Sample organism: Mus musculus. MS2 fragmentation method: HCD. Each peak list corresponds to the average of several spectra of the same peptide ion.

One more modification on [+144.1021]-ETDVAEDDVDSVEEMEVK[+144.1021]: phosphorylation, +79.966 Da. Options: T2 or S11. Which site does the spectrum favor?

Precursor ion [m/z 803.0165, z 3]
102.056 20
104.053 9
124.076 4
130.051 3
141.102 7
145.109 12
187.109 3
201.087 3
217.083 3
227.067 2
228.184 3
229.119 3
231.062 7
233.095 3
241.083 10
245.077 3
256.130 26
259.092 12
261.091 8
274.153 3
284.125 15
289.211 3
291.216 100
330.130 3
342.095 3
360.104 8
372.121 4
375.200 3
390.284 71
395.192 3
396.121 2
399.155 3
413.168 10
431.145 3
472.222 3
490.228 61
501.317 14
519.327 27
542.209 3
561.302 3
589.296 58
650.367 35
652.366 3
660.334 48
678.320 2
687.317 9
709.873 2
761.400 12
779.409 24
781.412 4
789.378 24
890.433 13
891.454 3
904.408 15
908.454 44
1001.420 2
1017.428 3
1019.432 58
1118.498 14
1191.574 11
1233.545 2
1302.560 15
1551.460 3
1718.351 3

Result: site S11, [+144.1021]-ETDVAEDDVDS[+79.9663]VEEMEVK[+144.1021]. A modification at S11 accounts for b3 at 490.228, b4 at 589.296 and b8 at 1019.432, whereas one at T2 does not.

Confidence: 99%
Peak annotations: y1 +K[+144.1021] at 291.216, y2 +V at 390.284, y3 +E at 519.327, y4 +M at 650.367, y5 +E at 779.409, y6 +E at 908.454, b1 +[+144.1021]-E at 274.153, b2 +T at 375.200, b3 +D at 490.228, b4 +V at 589.296, b5 +A at 660.334, b6 +E at 789.378, b7 +D at 904.408, b8 +D at 1019.432, b9 +V at 1118.498, y3-H2O at 501.317, y5-H2O at 761.400, y9-H3PO4 at 1191.574, b3-H2O at 472.222, b8-H2O at 1001.420, b11-H3PO4 at 1302.560, a4 at 561.302, int. AE at 201.087, int. TD at 217.083, int. ED-H2O at 227.067, int. VE at 229.119, int. DD at 231.062, int. EM-CO at 233.095, int. EE-H2O at 241.083, int. ED at 245.077, int. EE at 259.092, int. EM at 261.091, int. DDV at 330.130, int. EDD-H2O at 342.095, int. EDD at 360.104, int. S[+79.9663]VE at 396.121, int. AEDD at 431.145, imm. E at 102.056, imm. M at 104.053, intact tag at 145.109